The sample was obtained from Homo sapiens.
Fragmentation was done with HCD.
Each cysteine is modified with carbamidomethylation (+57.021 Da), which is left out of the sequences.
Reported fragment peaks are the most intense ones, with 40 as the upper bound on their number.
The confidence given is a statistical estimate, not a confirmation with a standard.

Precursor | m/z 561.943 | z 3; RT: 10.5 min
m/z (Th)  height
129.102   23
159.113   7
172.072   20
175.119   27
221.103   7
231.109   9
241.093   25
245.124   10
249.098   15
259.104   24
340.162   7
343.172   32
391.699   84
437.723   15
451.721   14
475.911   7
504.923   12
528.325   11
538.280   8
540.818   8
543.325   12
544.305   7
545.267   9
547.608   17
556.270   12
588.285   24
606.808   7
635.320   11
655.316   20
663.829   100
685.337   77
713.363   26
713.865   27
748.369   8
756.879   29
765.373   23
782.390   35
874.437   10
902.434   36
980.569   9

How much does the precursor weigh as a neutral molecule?
That works out to 1682.807 Da: (m/z − 1.00728) × 3.

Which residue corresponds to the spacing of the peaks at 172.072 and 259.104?
The peaks are 87.032 apart, matching serine (S) with residue mass 87.032.

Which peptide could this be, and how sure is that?
(carb)-GASVGGHRHPPGGGGGQR
Confidence in the match: confident

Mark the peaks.
663.829 (y14^2), 391.699 (y9^2), 685.337 (y8), 902.434 (b9), 782.390 (y9), 343.172 (y8^2), 756.879 (y16^2), 713.865 (y15^2 iso1), 175.119 (y1), 713.363 (y15^2), 241.093 (b3-18), 259.104 (b3), 588.285 (y7), 765.373 (b8), 172.072 (b2), 655.316 (y14-17^2), 451.721 (b9^2), 504.923 (y16^3), 556.270 (p-17^3), 635.320 (y13^2), 874.437 (a9), 231.109 (a3), 538.280 (y11^2), 748.369 (y16-17^2), 475.911 (y15^3), 606.808 (y12^2), 340.162 (b4-18)